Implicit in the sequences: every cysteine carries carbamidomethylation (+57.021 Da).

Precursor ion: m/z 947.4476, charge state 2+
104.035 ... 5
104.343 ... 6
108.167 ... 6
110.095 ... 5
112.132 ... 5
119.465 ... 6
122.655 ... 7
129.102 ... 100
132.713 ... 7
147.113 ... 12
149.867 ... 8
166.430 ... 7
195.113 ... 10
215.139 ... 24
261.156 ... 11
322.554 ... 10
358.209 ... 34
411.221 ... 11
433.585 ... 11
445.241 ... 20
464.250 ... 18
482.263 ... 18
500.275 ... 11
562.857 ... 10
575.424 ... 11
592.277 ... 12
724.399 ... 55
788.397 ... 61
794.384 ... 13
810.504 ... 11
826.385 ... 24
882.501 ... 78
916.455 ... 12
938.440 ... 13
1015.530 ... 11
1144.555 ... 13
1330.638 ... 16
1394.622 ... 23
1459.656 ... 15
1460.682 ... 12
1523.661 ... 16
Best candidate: ELKEGEEYQPVM[Oxidation]SPNK
Confidence: 99%
Alternative assignments: -
Modifications: oxidation on M12 | Matched intensity: 61% | Cleavages seen: 10 of 15 | Stretches of unproven order: E1-L2, G5-Y8, P10-V11
Fragment ions: [(129.102, "y1-18"), (147.113, "y1"), (215.139, "a2"), (261.156, "y2"), (358.209, "y3"), (445.241, "y4"), (482.263, "b4-18"), (500.275, "b4"), (592.277, "y5"), (724.399, "y7-64"), (788.397, "y7"), (794.384, "y14-64(2+)"), (826.385, "y14(2+)"), (916.455, "y8"), (938.440, "p-18(2+)"), (1394.622, "y12"), (1523.661, "y13")]

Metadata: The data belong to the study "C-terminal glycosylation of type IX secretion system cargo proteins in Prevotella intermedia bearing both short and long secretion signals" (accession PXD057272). organism=Prevotella intermedia ATCC 25611 = DSM 20706. The peptides come from proteins digested with trypsin. What were the spectra measured on? Orbitrap Fusion Lumos.